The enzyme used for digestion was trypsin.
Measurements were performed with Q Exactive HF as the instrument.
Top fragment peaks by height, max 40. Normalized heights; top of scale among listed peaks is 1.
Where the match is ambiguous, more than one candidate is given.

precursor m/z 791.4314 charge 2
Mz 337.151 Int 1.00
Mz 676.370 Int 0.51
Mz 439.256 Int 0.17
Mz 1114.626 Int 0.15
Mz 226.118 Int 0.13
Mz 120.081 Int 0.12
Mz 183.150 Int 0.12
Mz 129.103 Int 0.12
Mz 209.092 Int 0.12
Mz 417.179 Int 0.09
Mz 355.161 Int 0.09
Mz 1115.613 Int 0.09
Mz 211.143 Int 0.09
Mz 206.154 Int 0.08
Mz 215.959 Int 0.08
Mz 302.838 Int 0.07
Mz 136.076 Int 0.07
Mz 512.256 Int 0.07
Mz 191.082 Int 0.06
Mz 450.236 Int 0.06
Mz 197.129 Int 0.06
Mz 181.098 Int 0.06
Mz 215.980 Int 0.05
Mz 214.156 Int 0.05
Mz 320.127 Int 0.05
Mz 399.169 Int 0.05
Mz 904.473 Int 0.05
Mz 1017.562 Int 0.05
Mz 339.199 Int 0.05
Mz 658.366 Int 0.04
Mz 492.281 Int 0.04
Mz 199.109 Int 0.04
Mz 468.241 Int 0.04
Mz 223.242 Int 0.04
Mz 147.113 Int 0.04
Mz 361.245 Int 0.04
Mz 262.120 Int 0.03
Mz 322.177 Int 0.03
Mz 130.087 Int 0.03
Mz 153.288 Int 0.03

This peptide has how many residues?
Residue count: 14.

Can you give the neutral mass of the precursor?
Neutral mass: 1580.848 Da; formula: (m/z − 1.00728) × 2.

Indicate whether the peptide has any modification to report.
None.

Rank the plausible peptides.
1. EPQLPLLDPSMTIK [very high, 99%]

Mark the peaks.
129.103 y1-H2O+, 130.087 y1-NH3+, 147.113 y1+, 183.150 internal-LP-CO, 199.109 a2+, 209.092 b2-H2O+, 211.143 internal-LP, 226.118 internal-PQ, 320.127 internal-SMT, 337.151 b3-H2O+, 355.161 b3+, 361.245 y3+, 417.179 internal-PSMT, 439.256 internal-PLLD, 450.236 b4-H2O+, 468.241 b4+, 492.281 y4+, 658.366 y6-H2O+, 676.370 y6+, 904.473 y8+, 1017.562 y9+, 1114.626 y10+

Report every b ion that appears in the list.
b3 and b4.